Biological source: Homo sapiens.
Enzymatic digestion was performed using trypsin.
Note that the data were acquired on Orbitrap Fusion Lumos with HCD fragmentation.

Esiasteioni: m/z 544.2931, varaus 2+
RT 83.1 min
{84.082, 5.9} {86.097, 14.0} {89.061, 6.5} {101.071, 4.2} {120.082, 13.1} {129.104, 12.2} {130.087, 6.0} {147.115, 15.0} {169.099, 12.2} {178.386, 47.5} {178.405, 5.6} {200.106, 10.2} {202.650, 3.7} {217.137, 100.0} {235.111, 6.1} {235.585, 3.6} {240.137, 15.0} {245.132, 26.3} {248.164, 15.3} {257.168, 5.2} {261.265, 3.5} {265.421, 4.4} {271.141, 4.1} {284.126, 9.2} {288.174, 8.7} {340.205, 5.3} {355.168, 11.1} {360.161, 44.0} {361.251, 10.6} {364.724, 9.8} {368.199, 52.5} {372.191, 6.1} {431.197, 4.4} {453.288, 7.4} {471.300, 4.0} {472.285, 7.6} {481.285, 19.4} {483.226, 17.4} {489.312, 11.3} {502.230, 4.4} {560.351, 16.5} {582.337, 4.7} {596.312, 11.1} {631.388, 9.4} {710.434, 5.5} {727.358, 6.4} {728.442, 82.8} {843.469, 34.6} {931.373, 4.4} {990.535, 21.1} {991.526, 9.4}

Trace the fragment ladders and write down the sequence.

The precursor is at m/z 544.2931, its charge is 2+, and its neutral mass is 1086.572 Da.

y ladder from the C-terminus, baseline water + proton = 19.018:
y1 147.115: +128.097 = K
y2 248.164: +101.049 = T
y3 361.251: +113.087 = L/I
y4 489.312: +128.061 = Q
y5 560.351: +71.039 = A
y6 631.388: +71.037 = A
y7 728.442: +97.054 = P
y8 843.469: +115.027 = D
y9 990.535: +147.066 = F
MH+ - last y ion: 97.04 = P

b ions in order from the N-terminus, measured from a proton (1.007):
b2 245.132: +244.125 = tentatively F + P, or L/I + M, order unknown
b3 360.161: +115.029 = D
b? 727.358: +367.197 = an open gap
Interval from the last b ion to the full peptide (MH+ less H2O): 342.21 = an open gap

The peptide matched here is PFDPAAQITK; its mass is calculated as 1086.571 Da. Telling L from I takes more than these masses.

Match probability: 0.99
Marked peaks: 147.115 y1 +K | 248.164 y2 +T | 361.251 y3 +I | 489.312 y4 +Q | 560.351 y5 +A | 631.388 y6 +A | 728.442 y7 +P | 364.724 y7^2+ | 843.469 y8 +D | 990.535 y9 +F | 245.132 b2 +PF | 360.161 b3 +D | 727.358 b7 | 129.104 y1-H2O | 130.087 y1-NH3 | 471.300 y4-H2O | 472.285 y4-NH3 | 710.434 y7-H2O | 217.137 a2 | 169.099 int PA | 200.106 int AQ | 240.137 int PAA | 355.168 int DPAA | 368.199 int PAAQ | 431.197 int FDPA | 481.285 int PAAQI | 582.337 int PAAQIT | 84.082 immonium K-NH3 | 86.097 immonium L/I | 101.071 immonium Q | 120.082 immonium F